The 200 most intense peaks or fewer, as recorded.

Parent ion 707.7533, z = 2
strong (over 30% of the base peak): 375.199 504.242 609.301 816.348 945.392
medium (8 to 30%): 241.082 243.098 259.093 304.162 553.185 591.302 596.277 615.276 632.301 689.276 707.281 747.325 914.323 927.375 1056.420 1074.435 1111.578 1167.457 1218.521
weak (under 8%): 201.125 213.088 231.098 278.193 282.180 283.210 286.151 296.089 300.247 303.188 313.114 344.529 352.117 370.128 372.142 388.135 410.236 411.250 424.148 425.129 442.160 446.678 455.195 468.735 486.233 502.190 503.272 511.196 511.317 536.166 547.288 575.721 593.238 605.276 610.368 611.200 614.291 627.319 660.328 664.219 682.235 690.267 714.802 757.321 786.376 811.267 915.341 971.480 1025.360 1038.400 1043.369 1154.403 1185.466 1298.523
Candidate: [Acetyl]-AEEES[Phospho]DQEAER [firm]
Formula: C51H80N15O30P
Calculated monoisotopic mass: 1413.4933 Da
Mass error: -0.9 ppm
Explained intensity: 46%
Bond coverage: 8 of 10
Source protein: Zinc finger protein 654 (ZNF654, Q8IZM8)
Location: 2-12
Species: Homo sapiens
Order taken from the database: A1-E2, E10-R11
Interpreted peaks: [(231.098, "internal EE-CO"), (241.082, "internal EE-H2O"), (243.098, "b2"), (259.093, "internal EE"), (286.151, "y2-H2O"), (304.162, "y2"), (370.128, "internal EEE-H2O"), (372.142, "b3"), (375.199, "y3"), (388.135, "internal EEE"), (486.233, "y4-H2O"), (504.242, "y4"), (614.291, "y5-H2O"), (615.276, "y5-NH3"), (632.301, "y5"), (747.325, "y6"), (816.348, "y7-H3PO4"), (914.323, "y7"), (915.341, "y7 M+1"), (945.392, "y8-H3PO4"), (1025.360, "y8-H2O"), (1043.369, "y8"), (1074.435, "y9-H3PO4"), (1154.403, "y9-H2O")]

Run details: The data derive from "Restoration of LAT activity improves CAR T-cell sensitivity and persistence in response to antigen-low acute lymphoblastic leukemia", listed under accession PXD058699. Sample species: Homo sapiens. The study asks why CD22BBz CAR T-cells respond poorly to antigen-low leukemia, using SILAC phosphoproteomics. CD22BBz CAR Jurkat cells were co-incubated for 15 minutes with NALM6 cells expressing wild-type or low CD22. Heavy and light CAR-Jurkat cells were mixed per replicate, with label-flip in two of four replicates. Protease used: trypsin. Instrument for these spectra: Q Exactive HF-X. Fragments with a clear isotope pattern were recalculated as singly charged ions.